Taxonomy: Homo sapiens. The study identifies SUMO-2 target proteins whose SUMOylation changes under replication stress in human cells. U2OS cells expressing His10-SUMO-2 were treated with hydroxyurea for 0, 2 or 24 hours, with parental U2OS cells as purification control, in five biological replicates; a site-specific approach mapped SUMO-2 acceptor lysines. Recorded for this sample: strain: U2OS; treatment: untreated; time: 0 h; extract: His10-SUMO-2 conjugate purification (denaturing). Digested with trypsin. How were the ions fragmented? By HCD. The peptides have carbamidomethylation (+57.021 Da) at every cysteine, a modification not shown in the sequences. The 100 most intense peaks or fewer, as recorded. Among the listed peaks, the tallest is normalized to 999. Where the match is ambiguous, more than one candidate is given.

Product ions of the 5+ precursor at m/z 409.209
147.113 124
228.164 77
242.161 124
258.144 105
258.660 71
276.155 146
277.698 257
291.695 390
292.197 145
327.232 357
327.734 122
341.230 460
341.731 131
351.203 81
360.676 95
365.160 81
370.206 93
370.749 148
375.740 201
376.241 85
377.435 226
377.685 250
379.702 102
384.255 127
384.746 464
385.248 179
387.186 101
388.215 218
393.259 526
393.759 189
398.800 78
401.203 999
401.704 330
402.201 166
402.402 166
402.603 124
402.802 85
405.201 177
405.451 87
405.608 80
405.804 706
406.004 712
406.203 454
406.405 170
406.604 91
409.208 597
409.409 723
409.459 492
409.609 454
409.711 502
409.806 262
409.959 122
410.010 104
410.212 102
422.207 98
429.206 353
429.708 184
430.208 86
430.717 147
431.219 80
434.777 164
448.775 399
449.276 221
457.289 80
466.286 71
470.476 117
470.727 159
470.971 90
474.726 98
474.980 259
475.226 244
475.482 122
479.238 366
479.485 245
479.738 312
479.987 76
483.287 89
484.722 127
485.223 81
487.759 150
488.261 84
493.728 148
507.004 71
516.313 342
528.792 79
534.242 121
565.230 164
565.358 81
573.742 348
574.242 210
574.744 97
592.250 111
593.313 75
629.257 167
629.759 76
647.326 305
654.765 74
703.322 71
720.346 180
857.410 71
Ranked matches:
1. RLRGVVSQCEHCRQEK 0.99
PTMs: only the fixed ones | Calculated monoisotopic mass: 2041.0058 Da | Intensity explained: 49% | From protein: Zinc finger MYM-type protein 3 (ZMYM3, Q14202) | Order not fixed by the main ion series: R1-G4, C12-Q14
Labelled peaks:
147.113  y1
242.161  b4^2
258.144  y2-H2O
276.155  y2
291.695  b5^2
292.197  b5^2 iso1
341.230  b6^2
341.731  b6^2 iso1
360.676  y5^2
375.740  b7-H2O^2
376.241  b7-H2O^2 iso1
384.746  b7^2
385.248  b7^2 iso1
387.186  y3-NH3
405.608  precursor-H2O^5
405.804  precursor-NH3^5
406.004  precursor-NH3^5 iso1
406.203  precursor-NH3^5 iso2
406.405  precursor-NH3^5 iso3
409.208  precursor^5
409.409  precursor^5 iso1
409.609  precursor^5 iso2
409.806  precursor^5 iso3
429.206  y6^2
429.708  y6^2 iso1
430.208  y6^2 iso2
448.775  b8^2
449.276  b8^2 iso1
466.286  b4-NH3
484.722  y7-H2O^2
485.223  y7-H2O^2 iso1
493.728  y7^2
528.792  b9^2
565.230  y8-NH3^2
565.358  b5-NH3
573.742  y8^2
574.242  int(CRQE)
593.313  b10^2
629.257  y9-NH3^2
629.759  y9-NH3^2 iso1
703.322  y5-NH3
720.346  y5
857.410  y6